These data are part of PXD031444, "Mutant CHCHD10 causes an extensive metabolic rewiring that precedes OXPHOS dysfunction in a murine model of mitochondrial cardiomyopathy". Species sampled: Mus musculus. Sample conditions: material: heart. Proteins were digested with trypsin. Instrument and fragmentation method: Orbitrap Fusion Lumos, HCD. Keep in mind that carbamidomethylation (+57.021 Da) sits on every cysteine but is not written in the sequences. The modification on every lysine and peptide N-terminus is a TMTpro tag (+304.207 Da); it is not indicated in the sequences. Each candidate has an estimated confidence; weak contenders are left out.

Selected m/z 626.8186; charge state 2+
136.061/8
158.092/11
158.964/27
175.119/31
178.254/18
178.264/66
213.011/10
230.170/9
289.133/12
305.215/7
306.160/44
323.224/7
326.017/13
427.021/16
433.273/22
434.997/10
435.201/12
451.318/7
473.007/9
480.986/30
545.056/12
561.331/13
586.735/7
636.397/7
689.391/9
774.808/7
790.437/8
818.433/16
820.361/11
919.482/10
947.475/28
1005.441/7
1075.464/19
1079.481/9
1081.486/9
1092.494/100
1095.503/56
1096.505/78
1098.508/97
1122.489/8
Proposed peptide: QQQEEMR
Estimated probability: 99%
Lower-ranked matches: nothing close
Modifications: only the fixed ones; Mass error: +1.9 ppm; Explained intensity: 27%; Bonds covered: 6 of 6; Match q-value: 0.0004; Observed mass: 1251.623 Da
Annotated peaks: 306.160 [y_2]; 175.119 [y_1]; 947.475 [b_5]; 433.273 [b_1]; 818.433 [b_4]; 561.331 [b_2]; 435.201 [y_3]; 289.133 [y_2-NH3]; 158.092 [y_1-NH3]; 820.361 [y_6]; 919.482 [a_5]; 689.391 [b_3]; 790.437 [a_4]; 305.215 [whole tag]